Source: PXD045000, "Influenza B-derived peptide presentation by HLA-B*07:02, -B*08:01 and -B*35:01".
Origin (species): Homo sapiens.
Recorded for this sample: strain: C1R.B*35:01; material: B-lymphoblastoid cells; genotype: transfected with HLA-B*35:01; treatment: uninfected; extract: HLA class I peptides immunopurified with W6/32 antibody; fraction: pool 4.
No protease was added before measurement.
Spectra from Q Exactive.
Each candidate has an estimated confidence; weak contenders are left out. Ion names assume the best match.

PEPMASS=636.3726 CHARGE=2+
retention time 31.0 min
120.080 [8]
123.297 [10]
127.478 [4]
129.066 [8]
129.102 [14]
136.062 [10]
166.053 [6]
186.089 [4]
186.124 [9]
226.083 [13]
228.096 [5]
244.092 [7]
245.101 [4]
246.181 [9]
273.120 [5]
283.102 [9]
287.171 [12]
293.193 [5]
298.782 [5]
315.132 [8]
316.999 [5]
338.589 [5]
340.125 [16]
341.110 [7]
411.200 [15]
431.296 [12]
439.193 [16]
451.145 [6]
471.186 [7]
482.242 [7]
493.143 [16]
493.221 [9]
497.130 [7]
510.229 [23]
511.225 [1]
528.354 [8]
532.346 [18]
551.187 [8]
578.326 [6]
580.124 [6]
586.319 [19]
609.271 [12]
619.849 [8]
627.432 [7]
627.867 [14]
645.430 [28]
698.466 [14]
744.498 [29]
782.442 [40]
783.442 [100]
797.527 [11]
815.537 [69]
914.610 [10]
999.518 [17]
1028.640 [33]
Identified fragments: 246.181 = y2 | 431.296 = y4 | 532.346 = y5 | 645.430 = y6 | 744.498 = y7 | 815.537 = y8 | 914.610 = y9 | 1028.640 = y11 | 244.092 = b2 | 797.527 = y8-18 | 226.083 = b2-18 | 283.102 = b3-18 | 340.125 = b4-18 | 341.110 = b4-17 | 439.193 = b5-18 | 510.229 = b6-18 | 273.120 = a3 | 627.867 = parent-17^2 | 186.124 = internal GK | 287.171 = internal TGK
Best match: ENGGVAVLTGKKV
Est. probability: 99%
Calculated monoisotopic mass: 1270.7245 Da
Error: +4.8 ppm
Share of listed intensity explained: 46%
Bonds covered: 8 of 12
Order not fixed by the main ion series: E1-N2, G10-K11, K12-V13